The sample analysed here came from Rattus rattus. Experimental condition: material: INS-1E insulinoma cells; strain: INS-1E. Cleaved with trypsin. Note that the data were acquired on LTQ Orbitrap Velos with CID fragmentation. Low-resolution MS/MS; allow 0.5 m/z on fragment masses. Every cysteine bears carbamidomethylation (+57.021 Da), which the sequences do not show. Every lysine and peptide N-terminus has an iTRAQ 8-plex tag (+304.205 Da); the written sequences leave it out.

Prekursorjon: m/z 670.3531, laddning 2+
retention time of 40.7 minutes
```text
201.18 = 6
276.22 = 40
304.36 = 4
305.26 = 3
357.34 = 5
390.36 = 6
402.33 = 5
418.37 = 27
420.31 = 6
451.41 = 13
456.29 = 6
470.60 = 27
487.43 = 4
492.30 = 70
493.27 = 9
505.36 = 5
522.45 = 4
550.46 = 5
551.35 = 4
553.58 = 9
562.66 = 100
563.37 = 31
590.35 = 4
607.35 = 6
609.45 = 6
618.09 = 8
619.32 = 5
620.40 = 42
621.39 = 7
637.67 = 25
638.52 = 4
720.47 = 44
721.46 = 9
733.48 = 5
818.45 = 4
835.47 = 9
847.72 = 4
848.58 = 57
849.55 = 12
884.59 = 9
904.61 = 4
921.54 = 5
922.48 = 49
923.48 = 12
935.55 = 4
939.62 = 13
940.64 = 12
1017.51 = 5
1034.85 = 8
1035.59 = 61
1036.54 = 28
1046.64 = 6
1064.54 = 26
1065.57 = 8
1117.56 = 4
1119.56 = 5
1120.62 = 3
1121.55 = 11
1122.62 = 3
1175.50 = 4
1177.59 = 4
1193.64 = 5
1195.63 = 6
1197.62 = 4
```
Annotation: 276.22 y2+ +TR | 492.30 y4+ +SE | 607.35 y5+ +D | 304.36 y5++ | 720.47 y6+ +L | 835.47 y7+ +D | 922.48 y8+ +S | 418.37 b1+ +L | 505.36 b2+ +S | 620.40 b3+ +D | 733.48 b4+ +L | 848.58 b5+ +D | 935.55 b6+ +S | 1064.54 b7+ +E | 590.35 y5-NH3+ | 818.45 y7-NH3+ | 487.43 b2-H2O+ | 1046.64 b7-H2O+ | 390.36 a1+ | 493.27 y4+ 13C | 621.39 b3+ 13C | 721.46 y6+ 13C | 849.55 b5+ 13C | 923.48 y8+ 13C | 1065.57 b7+ 13C
Proposed peptide: LSDLDSETR
Confidence in the match: near certain, 99%
Other possibilities: none
Modifications: only the fixed ones | Molecular formula: C48[13C]7H94N15[15N]O22 | Error: -1.3 ppm | Cleavages seen: 7 of 8 | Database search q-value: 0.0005 | Neutral mass: 1338.692 Da | Order not fixed by the main ion series: T8-R9